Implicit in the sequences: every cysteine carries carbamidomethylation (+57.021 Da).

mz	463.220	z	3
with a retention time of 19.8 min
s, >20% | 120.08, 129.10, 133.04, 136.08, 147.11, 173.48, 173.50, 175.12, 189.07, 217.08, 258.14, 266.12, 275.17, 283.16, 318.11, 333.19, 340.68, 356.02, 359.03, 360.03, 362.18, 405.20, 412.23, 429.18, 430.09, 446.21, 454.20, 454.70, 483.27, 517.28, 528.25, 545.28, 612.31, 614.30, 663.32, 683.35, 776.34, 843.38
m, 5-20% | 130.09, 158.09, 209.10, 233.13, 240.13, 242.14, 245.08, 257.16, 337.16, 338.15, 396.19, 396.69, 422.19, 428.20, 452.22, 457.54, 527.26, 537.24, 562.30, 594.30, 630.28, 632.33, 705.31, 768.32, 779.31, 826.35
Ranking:
#1 KGMEVCAEAHQK | 0.99
Modified residues: only the fixed ones
Theoretical neutral mass: 1386.6384 Da
Intensity explained: 50%
Bond coverage: 9 of 11
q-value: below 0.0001
Source protein: C-C motif chemokine 7 (Ccl7, Q03366)
Residues: 68-79
Species: Mus musculus
Order taken from the database: G2-E4
Explained peaks: 133.04 = C(cam) immonium | 683.35 = y6 | 129.10 = y1-H2O | 545.28 = b5 | 446.21 = b4 | 843.38 = y7 | 612.31 = y5 | 483.27 = y4 | 147.11 = y1 | 412.23 = y3 | 318.11 = int. GME | 258.14 = y2-NH3 | 517.28 = a5 | 429.18 = b4-NH3 | 528.25 = b5-NH3 | 275.17 = y2 | 776.34 = b7 | 130.09 = y1-NH3 | 338.15 = int. EAH | 705.31 = b6 | 428.20 = b4-H2O | 422.19 = y7^2 | 527.26 = b5-H2O | 242.14 = y4^2 | 594.30 = y5-H2O | 457.54 = p-NH3^3 | 257.16 = y2-H2O | 337.16 = int. AHQ | 630.28 = y11^2 | 826.35 = y7-NH3

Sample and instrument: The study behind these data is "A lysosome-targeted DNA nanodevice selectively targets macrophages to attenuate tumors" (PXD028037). Sample source (organism): Mus musculus. Protease used: trypsin. The mass spectrometer used was Orbitrap Fusion Lumos, with HCD as the fragmentation method.